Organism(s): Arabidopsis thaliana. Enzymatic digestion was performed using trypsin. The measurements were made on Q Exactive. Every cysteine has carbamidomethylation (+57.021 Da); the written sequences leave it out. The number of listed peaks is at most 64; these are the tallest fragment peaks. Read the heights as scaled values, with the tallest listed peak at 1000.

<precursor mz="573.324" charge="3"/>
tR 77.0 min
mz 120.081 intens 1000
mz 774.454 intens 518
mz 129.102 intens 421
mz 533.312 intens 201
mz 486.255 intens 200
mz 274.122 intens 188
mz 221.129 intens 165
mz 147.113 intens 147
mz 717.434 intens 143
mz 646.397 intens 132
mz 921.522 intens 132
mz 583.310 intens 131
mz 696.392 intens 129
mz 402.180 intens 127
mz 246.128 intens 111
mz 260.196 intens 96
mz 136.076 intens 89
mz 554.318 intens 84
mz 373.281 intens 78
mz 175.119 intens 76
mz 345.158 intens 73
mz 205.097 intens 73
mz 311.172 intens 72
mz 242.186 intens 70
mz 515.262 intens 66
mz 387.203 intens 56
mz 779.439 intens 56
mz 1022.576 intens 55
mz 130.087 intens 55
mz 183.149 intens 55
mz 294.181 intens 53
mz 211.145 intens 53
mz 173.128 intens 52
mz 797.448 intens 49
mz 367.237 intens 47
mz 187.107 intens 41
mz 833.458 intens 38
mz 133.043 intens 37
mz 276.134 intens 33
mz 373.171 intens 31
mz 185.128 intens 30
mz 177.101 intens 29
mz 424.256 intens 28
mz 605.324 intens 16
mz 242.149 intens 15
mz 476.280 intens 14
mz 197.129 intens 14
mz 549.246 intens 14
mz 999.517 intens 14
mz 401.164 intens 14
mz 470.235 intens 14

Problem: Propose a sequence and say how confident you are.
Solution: LKEDPLTFGALCILK
Probability correct: 0.99
Alternatives: -

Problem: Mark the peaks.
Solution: 120.08 [Imm-F], 774.45 [y(7)], 129.10 [y(1)-H2O], 533.31 [y(4)], 486.26 [b(4)], 274.12 [internal LC], 147.11 [y(1)], 717.43 [y(6)], 646.40 [y(5)], 921.52 [y(8)], 583.31 [b(5)], 696.39 [b(6)], 402.18 [internal GALC], 246.13 [internal LC-CO], 260.20 [y(2)], 373.28 [y(3)], 345.16 [internal ALC], 205.10 [internal FG], 242.19 [b(2)], 387.20 [internal LCI], 1022.58 [y(9)], 130.09 [y(1)-NH3], 183.15 [internal PL-CO], 211.15 [internal PL], 797.45 [b(7)], 133.04 [Imm-C(cam)], 276.13 [internal FGA], 373.17 [internal KED], 185.13 [internal AL], 177.10 [internal FG-CO], 242.15 [internal GAL]

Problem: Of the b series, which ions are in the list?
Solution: b2, b4, b5, b6 and b7.

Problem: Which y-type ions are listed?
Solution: y1, y2, y3, y4, y5, y6, y7, y8 and y9.